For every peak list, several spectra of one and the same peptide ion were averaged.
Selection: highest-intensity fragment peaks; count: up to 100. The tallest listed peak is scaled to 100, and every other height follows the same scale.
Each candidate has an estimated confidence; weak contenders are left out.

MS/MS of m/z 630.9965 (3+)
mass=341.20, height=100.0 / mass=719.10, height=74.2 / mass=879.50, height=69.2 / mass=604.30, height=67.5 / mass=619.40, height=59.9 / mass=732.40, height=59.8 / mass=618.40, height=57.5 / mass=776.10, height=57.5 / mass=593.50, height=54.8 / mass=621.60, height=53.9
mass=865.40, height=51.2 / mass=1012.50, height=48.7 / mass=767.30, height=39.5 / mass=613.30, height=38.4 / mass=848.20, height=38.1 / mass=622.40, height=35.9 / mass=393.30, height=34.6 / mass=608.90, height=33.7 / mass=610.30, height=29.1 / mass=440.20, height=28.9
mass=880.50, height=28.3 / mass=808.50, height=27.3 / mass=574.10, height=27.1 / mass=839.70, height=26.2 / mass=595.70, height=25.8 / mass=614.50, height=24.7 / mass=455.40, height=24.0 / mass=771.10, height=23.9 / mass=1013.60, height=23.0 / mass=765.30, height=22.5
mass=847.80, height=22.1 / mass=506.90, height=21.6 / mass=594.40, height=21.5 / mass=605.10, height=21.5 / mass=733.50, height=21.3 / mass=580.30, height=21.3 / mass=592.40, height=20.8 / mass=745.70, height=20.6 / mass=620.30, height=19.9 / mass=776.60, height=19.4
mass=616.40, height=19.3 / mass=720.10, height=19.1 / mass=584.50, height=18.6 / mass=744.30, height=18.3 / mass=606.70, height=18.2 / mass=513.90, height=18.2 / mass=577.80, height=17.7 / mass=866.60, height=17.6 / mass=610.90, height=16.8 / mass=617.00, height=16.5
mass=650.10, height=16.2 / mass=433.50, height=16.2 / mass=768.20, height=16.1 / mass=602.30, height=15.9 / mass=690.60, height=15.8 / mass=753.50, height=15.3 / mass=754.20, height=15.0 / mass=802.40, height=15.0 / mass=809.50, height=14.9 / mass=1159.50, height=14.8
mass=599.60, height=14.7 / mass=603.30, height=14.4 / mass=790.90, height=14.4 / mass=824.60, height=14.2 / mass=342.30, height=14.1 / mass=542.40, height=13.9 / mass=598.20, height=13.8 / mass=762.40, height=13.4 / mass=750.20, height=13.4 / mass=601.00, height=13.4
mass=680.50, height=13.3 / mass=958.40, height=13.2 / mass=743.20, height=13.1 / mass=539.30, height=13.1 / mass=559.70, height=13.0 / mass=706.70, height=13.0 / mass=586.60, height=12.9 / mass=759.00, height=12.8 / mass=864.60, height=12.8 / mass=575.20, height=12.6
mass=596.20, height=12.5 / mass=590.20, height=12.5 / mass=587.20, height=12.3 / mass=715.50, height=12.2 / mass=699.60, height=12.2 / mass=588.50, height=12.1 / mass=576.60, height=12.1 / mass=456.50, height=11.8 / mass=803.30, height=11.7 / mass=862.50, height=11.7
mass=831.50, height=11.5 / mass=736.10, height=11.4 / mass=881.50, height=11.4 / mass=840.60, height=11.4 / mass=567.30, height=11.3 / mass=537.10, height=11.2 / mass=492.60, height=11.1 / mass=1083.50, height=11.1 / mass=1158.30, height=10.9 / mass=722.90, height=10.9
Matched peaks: 341.20 (y_3) | 455.40 (y_4) | 618.40 (y_5) | 732.40 (y_6) | 879.50 (y_7) | 513.90 (y_8^2) | 1083.50 (y_9) | 542.40 (y_9^2) | 650.10 (y_11^2) | 750.20 (y_13^2) | 848.20 (y_15^2) | 393.30 (b_4) | 593.50 (b_6) | 680.50 (b_7) | 808.50 (b_8) | 865.40 (b_9) | 433.50 (b_9^2) | 1012.50 (b_10) | 506.90 (b_10^2) | 719.10 (b_13^2) | 776.10 (b_14^2) | 824.60 (b_15^2) | 594.40 (b_6 iso1) | 733.50 (y_6 iso1) | 809.50 (b_8 iso1) | 866.60 (b_9 iso1) | 880.50 (y_7 iso1) | 1013.60 (b_10 iso1)
Call: VPPVSLSQGFFNYNPPK
Probability: 0.99
Monoisotopic mass: 1889.9676 Da; Explained intensity: 41%; Cleavages seen: 12 of 16; Order not shown by the fragments: V1-P2, P3-V4, S5-L6, P16-K17

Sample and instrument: The sample is from Schizosaccharomyces pombe. These are CID spectra. The fragment scans are low resolution (about ±0.5 m/z).